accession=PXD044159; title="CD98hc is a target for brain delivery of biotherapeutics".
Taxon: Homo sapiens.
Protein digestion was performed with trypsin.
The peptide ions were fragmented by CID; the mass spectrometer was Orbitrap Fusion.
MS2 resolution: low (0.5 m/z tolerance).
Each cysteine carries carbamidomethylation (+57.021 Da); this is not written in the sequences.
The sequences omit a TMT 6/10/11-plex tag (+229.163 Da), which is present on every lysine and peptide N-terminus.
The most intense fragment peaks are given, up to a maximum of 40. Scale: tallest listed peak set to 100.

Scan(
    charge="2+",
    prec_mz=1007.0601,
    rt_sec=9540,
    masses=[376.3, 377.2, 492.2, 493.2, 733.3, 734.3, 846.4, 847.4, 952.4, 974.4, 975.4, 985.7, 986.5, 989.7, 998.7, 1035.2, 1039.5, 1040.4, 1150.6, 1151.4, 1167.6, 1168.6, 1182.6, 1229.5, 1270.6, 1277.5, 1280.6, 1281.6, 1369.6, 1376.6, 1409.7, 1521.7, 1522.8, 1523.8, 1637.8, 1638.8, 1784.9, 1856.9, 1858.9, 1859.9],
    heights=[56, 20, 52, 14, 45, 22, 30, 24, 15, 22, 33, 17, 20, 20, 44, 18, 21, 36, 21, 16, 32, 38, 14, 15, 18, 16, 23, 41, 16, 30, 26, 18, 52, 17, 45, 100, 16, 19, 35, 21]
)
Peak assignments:
376.3: y1
1522.8: b11
492.2: b2
733.3: b4
1637.8: b12
1167.6: y8
846.4: b5
1280.6: y9
974.4: b6
1150.6: y8-NH3
1039.5: y7
1521.7: y11
1523.8: b11+i
1151.4: y8-NH3+i
952.4: y6
493.2: b2+i
Candidate: FDLQIQSSNLFDK
Assignment confidence: very strong
Modifications: only the fixed ones | Theoretical neutral mass: 2012.0984 Da | Precursor error: +3.6 ppm | Explained intensity: 42% | Bonds covered: 7 of 12 | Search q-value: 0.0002 | Protein: Integrin alpha-V (ITGAV, P06756) | Taxon: Homo sapiens | Observed mass: 2012.106 Da